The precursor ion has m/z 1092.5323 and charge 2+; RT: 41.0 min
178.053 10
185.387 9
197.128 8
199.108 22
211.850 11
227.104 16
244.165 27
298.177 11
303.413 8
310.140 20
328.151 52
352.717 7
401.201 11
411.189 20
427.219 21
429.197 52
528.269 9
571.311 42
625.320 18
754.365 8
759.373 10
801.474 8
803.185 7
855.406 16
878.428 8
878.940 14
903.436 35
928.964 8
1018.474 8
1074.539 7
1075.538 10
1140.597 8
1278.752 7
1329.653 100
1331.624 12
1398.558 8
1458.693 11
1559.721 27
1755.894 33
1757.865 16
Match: TPETPVTEPITN[+0.9840]GSSTPETPK
Confidence in the match: very high, 99%
PTMs: deamidation on N12
Elemental formula: C93H150N22O38
Precursor error: +0.9 ppm
Explained intensity: 78%
Bond coverage: 11 of 20
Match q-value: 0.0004
Stretches of unproven order: T1-P2, P5-V6, P9-T11, G13-S14, S15-T16, P17-T19, P20-K21
Assignments: y2 (244.17), y5 (571.31), y7 (759.37), y9 (903.44), y10 (1018.47), y13 (1329.65), y14 (1458.69), y15 (1559.72), y17 (1755.89), y17(2+) (878.43), y18(2+) (928.96), b2 (199.11), b3 (328.15), b4 (429.20), b6 (625.32), b8 (855.41), b3-H2O (310.14), b4-H2O (411.19), a4 (401.20), internal-PV (197.13), internal-PE (227.10), internal-TPV (298.18), internal-ETPV (427.22)

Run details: Enzyme: trypsin. For these measurements the instrument was Q Exactive and fragmentation was done by HCD.